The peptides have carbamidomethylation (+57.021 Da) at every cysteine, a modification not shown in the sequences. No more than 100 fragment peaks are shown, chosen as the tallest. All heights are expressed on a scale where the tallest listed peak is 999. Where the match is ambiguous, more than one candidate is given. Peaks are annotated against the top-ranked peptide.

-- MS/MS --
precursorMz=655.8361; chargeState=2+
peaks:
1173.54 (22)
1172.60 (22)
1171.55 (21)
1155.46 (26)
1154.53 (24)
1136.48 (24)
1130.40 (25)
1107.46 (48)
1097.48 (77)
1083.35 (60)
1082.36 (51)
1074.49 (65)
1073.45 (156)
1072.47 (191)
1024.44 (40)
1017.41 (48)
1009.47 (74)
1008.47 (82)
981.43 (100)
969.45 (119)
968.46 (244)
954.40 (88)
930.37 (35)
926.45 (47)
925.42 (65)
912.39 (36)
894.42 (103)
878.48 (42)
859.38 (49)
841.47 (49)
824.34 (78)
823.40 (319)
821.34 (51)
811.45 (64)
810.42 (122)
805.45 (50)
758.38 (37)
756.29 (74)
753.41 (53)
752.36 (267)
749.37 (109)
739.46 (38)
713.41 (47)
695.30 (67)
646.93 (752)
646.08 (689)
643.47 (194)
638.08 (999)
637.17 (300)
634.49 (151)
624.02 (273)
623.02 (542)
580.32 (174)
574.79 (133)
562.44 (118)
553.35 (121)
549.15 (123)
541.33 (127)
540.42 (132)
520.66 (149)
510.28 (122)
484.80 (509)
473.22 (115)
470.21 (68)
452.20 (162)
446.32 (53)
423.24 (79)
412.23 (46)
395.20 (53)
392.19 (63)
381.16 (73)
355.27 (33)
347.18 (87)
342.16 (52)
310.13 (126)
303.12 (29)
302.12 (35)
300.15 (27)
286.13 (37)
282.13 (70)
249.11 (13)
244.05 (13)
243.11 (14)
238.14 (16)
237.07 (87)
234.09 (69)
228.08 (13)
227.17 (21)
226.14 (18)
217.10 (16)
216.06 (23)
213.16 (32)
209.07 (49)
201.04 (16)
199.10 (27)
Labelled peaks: 310.13 is y2, 381.16 is y3, 452.20 is y4, 580.32 is y5, 752.36 is y7, 823.40 is y8, 412.23 is y8(2+), 894.42 is y9, 981.43 is y10, 859.38 is b9, 930.37 is b10, 805.45 is y8-H2O, 199.10 is b2-H2O, 470.21 is b5-H2O, 713.41 is b8-H2O, 841.47 is b9-H2O, 912.39 is b10-H2O, 302.12 is a3, 646.93 is prec-H2O(2+), 753.41 is y7 13C, 824.34 is y8 13C
Top candidate: ESLSAATAQAAER(+6)
Match probability: 0.99
Formula: C46[13C]6H89N17O22
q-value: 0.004
From protein: Intermembrane lipid transfer protein VPS13C (VPS13C, Q709C8)
Location: 1212-1224
Stretches of unproven order: E1-L3, T7-A8, E12-R13

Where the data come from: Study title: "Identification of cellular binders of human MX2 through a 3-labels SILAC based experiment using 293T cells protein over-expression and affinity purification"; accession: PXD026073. Species of origin: Homo sapiens. Conditions of this sample: strain: 293T; material: cell lysate; extract: streptavidin affinity purification. Protein cleavage by trypsin. The experiment used LTQ Orbitrap Velos as its mass spectrometer. Expect fragment mass errors of up to 0.5 m/z.